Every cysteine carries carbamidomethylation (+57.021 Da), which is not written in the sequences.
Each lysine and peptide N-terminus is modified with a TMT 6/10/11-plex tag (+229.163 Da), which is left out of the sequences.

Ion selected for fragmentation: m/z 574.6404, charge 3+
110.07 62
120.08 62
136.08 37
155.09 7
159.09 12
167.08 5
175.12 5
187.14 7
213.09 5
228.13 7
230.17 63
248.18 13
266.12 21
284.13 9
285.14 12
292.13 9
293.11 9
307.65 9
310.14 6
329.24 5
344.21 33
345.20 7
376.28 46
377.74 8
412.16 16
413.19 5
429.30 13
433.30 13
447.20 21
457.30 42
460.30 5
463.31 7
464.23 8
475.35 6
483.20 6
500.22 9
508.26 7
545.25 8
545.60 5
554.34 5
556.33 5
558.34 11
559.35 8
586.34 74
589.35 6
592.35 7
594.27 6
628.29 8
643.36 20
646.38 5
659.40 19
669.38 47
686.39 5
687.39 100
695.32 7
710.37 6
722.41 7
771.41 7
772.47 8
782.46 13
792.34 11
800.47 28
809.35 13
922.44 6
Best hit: NIETIINTFHQY - 99%
Molecular formula: C76[13C]4H121N18[15N]O23; Calculated mass: 1720.8987 Da; Precursor error: +0.4 ppm; Matched intensity: 68%; Cleavages seen: 10 of 11; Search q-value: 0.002; Observed mass: 1720.899 Da; Stretches of unproven order: Q11-Y12
Peak identities: 310.14 is y2 +QY; 447.20 is y3 +H; 594.27 is y4 +F; 695.32 is y5 +T; 809.35 is y6 +N; 922.44 is y7 +I; 344.21 is b1 +N; 457.30 is b2 +I; 586.34 is b3 +E; 687.39 is b4 +T; 800.47 is b5 +I; 292.13 is y2-H2O; 293.11 is y2-NH3; 792.34 is y6-NH3; 669.38 is b4-H2O; 782.46 is b5-H2O; 429.30 is a2; 558.34 is a3; 228.13 is internal IN; 266.12 is internal HQ; 285.14 is internal FH; 413.19 is internal FHQ; 500.22 is internal NTFH; 110.07 is Imm-H; 120.08 is Imm-F; 136.08 is Imm-Y; 230.17 is whole tag

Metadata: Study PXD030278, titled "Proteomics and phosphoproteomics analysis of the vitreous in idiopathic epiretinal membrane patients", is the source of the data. Species sampled: Homo sapiens. Experimental condition: material: vitreous humor. The sample was digested using trypsin. Mass spectrometer Orbitrap Exploris 480, fragmentation HCD.